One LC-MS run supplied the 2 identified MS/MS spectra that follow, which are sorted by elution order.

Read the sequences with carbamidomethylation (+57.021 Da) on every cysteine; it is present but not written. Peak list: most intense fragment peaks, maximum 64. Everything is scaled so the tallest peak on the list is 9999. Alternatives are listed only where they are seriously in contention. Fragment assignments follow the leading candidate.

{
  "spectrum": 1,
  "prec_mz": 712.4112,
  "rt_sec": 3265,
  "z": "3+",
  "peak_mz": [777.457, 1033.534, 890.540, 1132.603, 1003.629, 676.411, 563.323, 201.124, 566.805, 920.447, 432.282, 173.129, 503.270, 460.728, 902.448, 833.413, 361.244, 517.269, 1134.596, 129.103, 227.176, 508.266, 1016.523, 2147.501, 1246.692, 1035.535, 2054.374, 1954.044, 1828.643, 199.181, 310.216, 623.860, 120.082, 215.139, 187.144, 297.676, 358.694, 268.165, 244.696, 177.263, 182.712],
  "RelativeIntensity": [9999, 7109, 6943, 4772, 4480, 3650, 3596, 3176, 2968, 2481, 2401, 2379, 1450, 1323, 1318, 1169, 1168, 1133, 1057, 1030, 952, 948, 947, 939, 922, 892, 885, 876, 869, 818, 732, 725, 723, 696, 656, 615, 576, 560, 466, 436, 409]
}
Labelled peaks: 120.082 (Imm-F) | 129.103 (y1-H2O+) | 173.129 (a2+) | 187.144 (int(LT-CO)) | 199.181 (int(IL-CO)) | 201.124 (b2+) | 215.139 (int(LT)) | 227.176 (int(IL)) | 361.244 (y3+) | 432.282 (y4+) | 460.728 (b8++) | 508.266 (b9-H2O++) | 517.269 (b9++) | 563.323 (y5+) | 566.805 (b10++) | 676.411 (y6+) | 777.457 (y7+) | 833.413 (b7+) | 890.540 (y8+) | 902.448 (b8-H2O+) | 920.447 (b8+) | 1003.629 (y9+) | 1033.534 (b9+) | 1132.603 (b10+)
Ranking:
  VTFNKQDSLVILTIMATLK, near certain
Calculated mass: 2134.2072 Da; Bonds covered: 11 of 18

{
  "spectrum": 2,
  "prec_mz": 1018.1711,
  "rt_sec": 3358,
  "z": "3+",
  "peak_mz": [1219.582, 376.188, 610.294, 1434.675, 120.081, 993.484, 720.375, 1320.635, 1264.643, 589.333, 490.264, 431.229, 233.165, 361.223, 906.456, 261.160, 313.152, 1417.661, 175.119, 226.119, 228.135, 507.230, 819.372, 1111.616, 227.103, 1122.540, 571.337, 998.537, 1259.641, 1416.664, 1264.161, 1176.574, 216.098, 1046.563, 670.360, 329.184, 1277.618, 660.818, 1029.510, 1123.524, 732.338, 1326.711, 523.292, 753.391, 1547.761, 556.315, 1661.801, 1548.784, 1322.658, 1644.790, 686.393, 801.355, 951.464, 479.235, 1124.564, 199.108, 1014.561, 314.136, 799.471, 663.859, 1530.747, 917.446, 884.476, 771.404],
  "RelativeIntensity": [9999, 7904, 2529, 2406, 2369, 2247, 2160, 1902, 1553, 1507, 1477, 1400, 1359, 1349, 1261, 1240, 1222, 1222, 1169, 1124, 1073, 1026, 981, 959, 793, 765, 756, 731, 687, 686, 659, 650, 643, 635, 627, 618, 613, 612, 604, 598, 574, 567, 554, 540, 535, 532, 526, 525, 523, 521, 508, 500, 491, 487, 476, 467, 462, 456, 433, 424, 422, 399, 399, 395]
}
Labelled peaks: 120.081 (Imm-F) | 175.119 (y1+) | 199.108 (int(TP)) | 216.098 (int(QS)) | 226.119 (int(PQ)) | 227.103 (int(PE)) | 228.135 (int(LN)) | 233.165 (a2+) | 261.160 (b2+) | 313.152 (int(PQS)) | 314.136 (int(PES)) | 329.184 (int(TLN)) | 361.223 (y3+) | 376.188 (b3+) | 479.235 (a4+) | 490.264 (y4+) | 507.230 (b4+) | 523.292 (int(PQSPL)) | 589.333 (y5+) | 610.294 (y10++) | 660.818 (y11++) | 670.360 (int(PQSPLF)) | 686.393 (int(PLFTLN)) | 720.375 (y6+) | 732.338 (b6+) | 801.355 (b7-H2O+) | 819.372 (b7+) | 906.456 (y7+) | 993.484 (y8+) | 1029.510 (b9+) | 1176.574 (b10+) | 1219.582 (y10+) | 1264.643 (y22-NH3++) | 1277.618 (b11+) | 1320.635 (y11+) | 1416.664 (y12-H2O+) | 1417.661 (y12-H2O+ isotope) | 1434.675 (y12+) | 1547.761 (y13+) | 1644.790 (y14-NH3+) | 1661.801 (y14+)
Ranking:
  FLDMPQSPLFTLNLNTPESWMVESVR with an M+1 precursor, very likely
Calculated mass: 3050.4882 Da; Bonds covered: 20 of 25

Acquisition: The sample under study is from Homo sapiens. Proteins were proteolysed with trypsin. For these spectra the fragmentation method was HCD.